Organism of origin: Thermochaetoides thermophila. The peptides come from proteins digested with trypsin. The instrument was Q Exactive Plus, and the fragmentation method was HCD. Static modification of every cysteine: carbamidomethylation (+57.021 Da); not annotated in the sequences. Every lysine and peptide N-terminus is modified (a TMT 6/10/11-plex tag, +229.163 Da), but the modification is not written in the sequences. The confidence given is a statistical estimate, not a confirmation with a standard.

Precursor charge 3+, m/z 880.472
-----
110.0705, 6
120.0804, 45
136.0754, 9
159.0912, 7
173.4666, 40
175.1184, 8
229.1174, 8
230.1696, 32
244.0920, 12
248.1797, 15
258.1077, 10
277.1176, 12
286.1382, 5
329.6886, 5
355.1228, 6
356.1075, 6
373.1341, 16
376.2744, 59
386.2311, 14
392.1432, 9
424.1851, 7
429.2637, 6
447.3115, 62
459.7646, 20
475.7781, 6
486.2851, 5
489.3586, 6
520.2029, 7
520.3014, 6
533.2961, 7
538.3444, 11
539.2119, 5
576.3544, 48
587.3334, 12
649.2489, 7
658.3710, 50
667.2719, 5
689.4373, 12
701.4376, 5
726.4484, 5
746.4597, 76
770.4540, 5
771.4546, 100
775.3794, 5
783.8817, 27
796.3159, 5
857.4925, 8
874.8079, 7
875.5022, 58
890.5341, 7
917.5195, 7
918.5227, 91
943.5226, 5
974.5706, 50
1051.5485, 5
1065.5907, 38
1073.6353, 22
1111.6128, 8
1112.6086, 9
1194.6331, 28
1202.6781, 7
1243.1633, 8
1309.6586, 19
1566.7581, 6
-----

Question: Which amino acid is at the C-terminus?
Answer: Lysine [K].

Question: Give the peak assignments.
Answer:
  376.27 y1
  447.31 y2
  576.35 y3
  689.44 y4
  746.46 y5
  875.50 y6
  974.57 y7
  1073.64 y8
  1202.68 y9
  429.26 b3
  486.29 b4
  587.33 b5
  658.37 b6
  771.45 b7
  918.52 b8
  1065.59 b9
  1194.63 b10
  1309.66 b11
  1566.76 b13
  857.49 y6-H2O
  229.12 EV internal
  244.09 DQ internal
  258.11 QE internal
  277.12 FE internal
  286.14 VEG internal
  355.12 EDQ-H2O internal
  373.13 EDQ internal
  392.14 FED internal
  424.19 FFE internal
  520.20 FEDQ internal
  539.21 FFED internal
  120.08 Imm-F
  230.17 whole tag

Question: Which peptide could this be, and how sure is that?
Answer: GAAGTALFFEDQEVVEGLQ(+0.98)AK
Match probability: 99%
Other possibilities: nothing close